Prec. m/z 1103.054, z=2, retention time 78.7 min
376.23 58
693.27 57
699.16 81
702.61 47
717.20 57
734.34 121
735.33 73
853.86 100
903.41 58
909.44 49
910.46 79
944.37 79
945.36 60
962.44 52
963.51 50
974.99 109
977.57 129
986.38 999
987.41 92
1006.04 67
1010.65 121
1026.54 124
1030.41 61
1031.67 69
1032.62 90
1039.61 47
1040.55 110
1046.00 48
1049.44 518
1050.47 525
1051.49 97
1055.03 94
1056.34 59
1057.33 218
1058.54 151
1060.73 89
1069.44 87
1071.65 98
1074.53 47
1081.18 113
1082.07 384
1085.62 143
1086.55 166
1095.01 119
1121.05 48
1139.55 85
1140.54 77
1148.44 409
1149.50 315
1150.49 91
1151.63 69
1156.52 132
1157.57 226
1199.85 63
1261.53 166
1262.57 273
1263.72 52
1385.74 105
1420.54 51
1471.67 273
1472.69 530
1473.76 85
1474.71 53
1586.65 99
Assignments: 376.23 y1 | 717.20 b7-NH3 | 734.34 y4 | 735.33 y4 isotope | 962.44 y5 | 986.38 y15 2+ | 1049.44 y6 | 1057.33 b10 | 1095.01 p-NH3 2+ | 1139.55 b11-NH3 | 1140.54 b11-NH3 isotope | 1148.44 y7 | 1149.50 y7 isotope | 1156.52 b11 | 1261.53 y8 | 1471.67 y10
Peptide: FSPNSSNPIIVSC(+125.05)GWDK(+229.16)
Probability: 99%
Other possibilities: nothing close
Calculated mass: 2204.0775 Da
Share of listed intensity explained: 40%
Order taken from the database: F1-S2, P3-N7, P8-I9, G14-D16

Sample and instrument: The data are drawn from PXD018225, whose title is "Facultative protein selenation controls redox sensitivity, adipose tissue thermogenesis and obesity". Sample origin: Mus musculus. Proteins were cut into peptides with trypsin. How were the spectra acquired? On LTQ Orbitrap Velos, using CID. Fragments were measured at unit resolution, so match them within 0.5 m/z.